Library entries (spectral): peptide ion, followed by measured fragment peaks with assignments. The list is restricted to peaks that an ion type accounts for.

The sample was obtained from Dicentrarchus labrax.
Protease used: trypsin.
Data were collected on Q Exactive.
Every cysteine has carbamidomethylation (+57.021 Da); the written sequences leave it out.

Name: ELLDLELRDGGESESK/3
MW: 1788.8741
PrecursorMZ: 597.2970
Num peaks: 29
129.102 43 y1-H2O
130.086 24 y1-NH3
147.113 29 y1
199.180 47 LL-CO internal
201.123 26 LD-CO internal
215.139 100 a2
216.134 13 y2-H2O
217.082 4 ES internal
225.123 13 b2-H2O
227.175 12 LL internal
229.118 34 LD internal
234.145 69 y2
243.134 29 b2
338.207 12 b3-H2O
342.202 4 LLD internal
345.176 6 y3-H2O
358.160 5 DLE internal
450.219 15 y4
453.234 18 b4-H2O
482.719 5 y9++
539.262 27 y10++
594.778 6 y11-H2O++
603.783 31 y11++
660.325 50 y12++
693.304 11 y7
708.833 11 y13-H2O++
717.838 59 y13++
774.380 44 y14++
808.331 7 y8
Probability correct: 99%

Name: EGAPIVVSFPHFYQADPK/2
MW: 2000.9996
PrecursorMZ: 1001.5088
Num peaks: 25
147.113 11 y1
169.061 6 b2-H2O
187.071 9 b2
226.155 20 y2-H2O
244.166 100 y2
310.212 41 PIV internal
337.150 7 b4-H2O
355.161 7 b4
409.281 13 PIVV internal
450.236 14 b5-H2O
468.246 21 b5
539.319 15 a6
549.303 11 b6-H2O
567.314 17 b6
638.387 6 a7
666.378 8 b7
721.349 13 y6
868.422 6 y7
1102.532 45 y9
1249.601 13 y10
1336.629 34 y11
1435.695 27 y12
1534.770 8 y13
1758.855 10 b16
1759.860 12 b16 iso1
Probability correct: 99%